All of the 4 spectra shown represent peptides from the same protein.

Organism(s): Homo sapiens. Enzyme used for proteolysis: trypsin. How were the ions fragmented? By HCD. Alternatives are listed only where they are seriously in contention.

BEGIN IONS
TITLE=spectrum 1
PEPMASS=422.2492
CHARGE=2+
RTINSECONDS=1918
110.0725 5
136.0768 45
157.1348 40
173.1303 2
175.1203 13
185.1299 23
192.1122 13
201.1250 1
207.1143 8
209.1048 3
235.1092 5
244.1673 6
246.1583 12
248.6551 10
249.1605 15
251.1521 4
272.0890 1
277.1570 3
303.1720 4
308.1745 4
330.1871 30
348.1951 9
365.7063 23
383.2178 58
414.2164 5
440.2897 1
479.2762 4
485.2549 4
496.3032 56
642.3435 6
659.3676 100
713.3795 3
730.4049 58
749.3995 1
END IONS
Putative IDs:
  LAYLHAR: very strong
Matched peaks: y(1) (175.1203) | y(2) (246.1583) | y(3) (383.2178) | y(4) (496.3032) | y(4)²⁺ (248.6551) | y(5) (659.3676) | y(5)²⁺ (330.1871) | y(6) (730.4049) | y(6)²⁺ (365.7063) | b(2) (185.1299) | b(3) (348.1951) | y(4)-NH3 (479.2762) | y(5)-NH3 (642.3435) | y(6)-NH3 (713.3795) | a(2) (157.1348) | internal AY-CO (207.1143) | internal HA (209.1048) | internal AY (235.1092) | internal YL-CO (249.1605) | internal LH (251.1521) | internal YL (277.1570) | internal YLH (414.2164) | internal AYLH (485.2549) | imm(H) (110.0725) | imm(Y) (136.0768)

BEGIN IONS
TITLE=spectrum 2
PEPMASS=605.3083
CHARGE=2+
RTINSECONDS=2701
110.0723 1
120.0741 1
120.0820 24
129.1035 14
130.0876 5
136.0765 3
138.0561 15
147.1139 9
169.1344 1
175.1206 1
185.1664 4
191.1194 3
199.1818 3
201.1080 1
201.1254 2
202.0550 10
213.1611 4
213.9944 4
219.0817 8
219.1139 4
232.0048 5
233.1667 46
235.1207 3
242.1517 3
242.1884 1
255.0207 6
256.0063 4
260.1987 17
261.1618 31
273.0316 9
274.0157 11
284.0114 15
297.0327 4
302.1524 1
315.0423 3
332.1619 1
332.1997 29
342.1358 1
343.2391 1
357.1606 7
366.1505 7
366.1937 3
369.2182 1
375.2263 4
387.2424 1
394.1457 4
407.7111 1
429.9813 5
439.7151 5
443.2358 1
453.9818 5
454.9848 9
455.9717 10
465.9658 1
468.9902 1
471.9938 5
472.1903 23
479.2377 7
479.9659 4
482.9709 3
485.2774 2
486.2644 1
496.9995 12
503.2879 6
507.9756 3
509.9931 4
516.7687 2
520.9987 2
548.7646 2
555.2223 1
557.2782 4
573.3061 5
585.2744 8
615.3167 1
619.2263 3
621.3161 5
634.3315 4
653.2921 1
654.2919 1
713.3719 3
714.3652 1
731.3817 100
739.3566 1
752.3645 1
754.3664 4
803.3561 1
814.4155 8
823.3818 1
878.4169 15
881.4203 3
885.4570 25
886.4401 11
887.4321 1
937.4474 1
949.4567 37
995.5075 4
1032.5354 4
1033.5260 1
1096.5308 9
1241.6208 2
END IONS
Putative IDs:
  IFAM[+15.9949]PMQDIK: very strong
Matched peaks: y(1) (147.1139) | y(2) (260.1987) | y(3) (375.2263) | y(4) (503.2879) | y(5) (634.3315) | y(6) (731.3817) | y(6)²⁺ (366.1937) | y(7) (878.4169) | y(7)²⁺ (439.7151) | y(8) (949.4567) | y(9) (1096.5308) | y(9)²⁺ (548.7646) | b(2) (261.1618) | b(3) (332.1997) | b(4) (479.2377) | y(1)-H2O (129.1035) | y(1)-NH3 (130.0876) | y(2)-H2O (242.1884) | y(4)-H2O (485.2774) | y(4)-NH3 (486.2644) | y(6)-H2O (713.3719) | y(7)-CH4SO (814.4155) | y(7)-CH4SO²⁺ (407.7111) | y(8)-CH4SO (885.4570) | y(9)-CH4SO²⁺ (516.7687) | a(2) (233.1667) | precursor-CH4SO²⁺ (573.3061) | internal FA-CO (191.1194) | internal AM[+15.9949] (219.0817) | internal FA (219.1139) | internal PMQ (357.1606) | internal FAM[+15.9949] (366.1505) | internal PMQD (472.1903) | internal PMQDI (585.2744) | imm(F) (120.0820)

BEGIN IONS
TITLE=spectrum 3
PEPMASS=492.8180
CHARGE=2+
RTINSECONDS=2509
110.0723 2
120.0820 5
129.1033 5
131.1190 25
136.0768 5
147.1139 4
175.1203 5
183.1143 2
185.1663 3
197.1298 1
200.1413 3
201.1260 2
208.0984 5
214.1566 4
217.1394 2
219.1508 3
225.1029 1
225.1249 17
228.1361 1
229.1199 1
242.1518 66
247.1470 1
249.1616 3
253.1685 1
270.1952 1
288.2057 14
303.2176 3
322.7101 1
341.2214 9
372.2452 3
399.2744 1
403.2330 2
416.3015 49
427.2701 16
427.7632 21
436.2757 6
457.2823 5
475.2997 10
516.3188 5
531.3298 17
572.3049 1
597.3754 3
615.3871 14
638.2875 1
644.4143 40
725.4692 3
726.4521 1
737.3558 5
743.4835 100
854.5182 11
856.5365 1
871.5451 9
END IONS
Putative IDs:
  LQVLDLRK: very strong
Matched peaks: y(1) (147.1139) | y(2) (303.2176) | y(3) (416.3015) | y(4) (531.3298) | y(5) (644.4143) | y(5)²⁺ (322.7101) | y(6) (743.4835) | y(6)²⁺ (372.2452) | y(7) (871.5451) | y(7)²⁺ (436.2757) | b(2) (242.1518) | b(3) (341.2214) | y(1)-H2O (129.1033) | y(3)-NH3 (399.2744) | y(6)-H2O (725.4692) | y(6)-NH3 (726.4521) | y(7)-NH3 (854.5182) | y(7)-H2O²⁺ (427.2701) | y(7)-NH3²⁺ (427.7632) | b(2)-NH3 (225.1249) | a(2) (214.1566) | internal QV-CO (200.1413) | internal LD-CO (201.1260) | internal QV (228.1361) | internal LD (229.1199) | internal LR (270.1952)

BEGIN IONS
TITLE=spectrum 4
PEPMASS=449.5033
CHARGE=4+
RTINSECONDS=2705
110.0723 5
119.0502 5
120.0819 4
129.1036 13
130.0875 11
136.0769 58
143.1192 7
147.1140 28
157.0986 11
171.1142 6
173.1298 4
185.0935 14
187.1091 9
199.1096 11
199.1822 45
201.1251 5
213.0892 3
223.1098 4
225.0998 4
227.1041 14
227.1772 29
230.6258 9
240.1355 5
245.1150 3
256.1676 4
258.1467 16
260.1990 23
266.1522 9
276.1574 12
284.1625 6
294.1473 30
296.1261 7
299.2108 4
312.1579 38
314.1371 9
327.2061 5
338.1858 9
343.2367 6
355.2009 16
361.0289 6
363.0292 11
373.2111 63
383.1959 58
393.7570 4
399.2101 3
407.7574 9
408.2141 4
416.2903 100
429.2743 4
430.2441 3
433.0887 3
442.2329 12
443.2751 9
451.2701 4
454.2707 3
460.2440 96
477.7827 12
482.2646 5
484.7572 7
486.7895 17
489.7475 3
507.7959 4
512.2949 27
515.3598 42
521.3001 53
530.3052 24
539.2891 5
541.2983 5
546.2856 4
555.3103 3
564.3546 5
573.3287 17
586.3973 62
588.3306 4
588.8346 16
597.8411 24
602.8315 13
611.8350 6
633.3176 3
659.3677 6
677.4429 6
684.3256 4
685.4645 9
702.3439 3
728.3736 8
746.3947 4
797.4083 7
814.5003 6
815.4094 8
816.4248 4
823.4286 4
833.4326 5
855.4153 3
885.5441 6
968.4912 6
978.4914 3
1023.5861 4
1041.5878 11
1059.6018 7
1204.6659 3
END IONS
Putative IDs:
  LLLSHIHASSYISPEK: very strong
Matched peaks: y(1) (147.1140) | y(2) (276.1574) | y(3) (373.2111) | y(3)²⁺ (187.1091) | y(4) (460.2440) | y(4)²⁺ (230.6258) | y(5) (573.3287) | y(7) (823.4286) | y(13)²⁺ (728.3736) | b(2) (227.1772) | b(5) (564.3546) | b(6) (677.4429) | b(7) (814.5003) | b(7)²⁺ (407.7574) | b(8) (885.5441) | b(8)²⁺ (443.2751) | b(9)²⁺ (486.7895) | b(10) (1059.6018) | b(10)²⁺ (530.3052) | b(11)²⁺ (611.8350) | y(1)-H2O (129.1036) | y(1)-NH3 (130.0875) | y(2)-H2O (258.1467) | y(3)-H2O (355.2009) | y(4)-H2O (442.2329) | b(9)-H2O²⁺ (477.7827) | b(10)-H2O (1041.5878) | b(10)-H2O²⁺ (521.3001) | b(11)-H2O (1204.6659) | b(11)-H2O²⁺ (602.8315) | a(2) (199.1822) | internal SP-CO (157.0986) | internal LS-CO (173.1298) | internal SP (185.0935) | internal PE-CO (199.1096) | internal LS (201.1251) | internal SH (225.0998) | internal PE (227.1041) | internal SPE-H2O (296.1261) | internal SPE (314.1371) | internal LSH (338.1858) | internal LLSH (451.2701) | imm(H) (110.0723) | imm(Y) (136.0769)

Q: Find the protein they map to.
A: Melanoma antigen preferentially expressed in tumors (PRAME, P78395).

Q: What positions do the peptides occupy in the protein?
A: LQVLDLRK (119-126), IFAMPMQDIK (215-224), LLLSHIHASSYISPEK (265-280), LAYLHAR (460-466).

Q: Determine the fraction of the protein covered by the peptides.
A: In residues: 41 of 509, or 8%.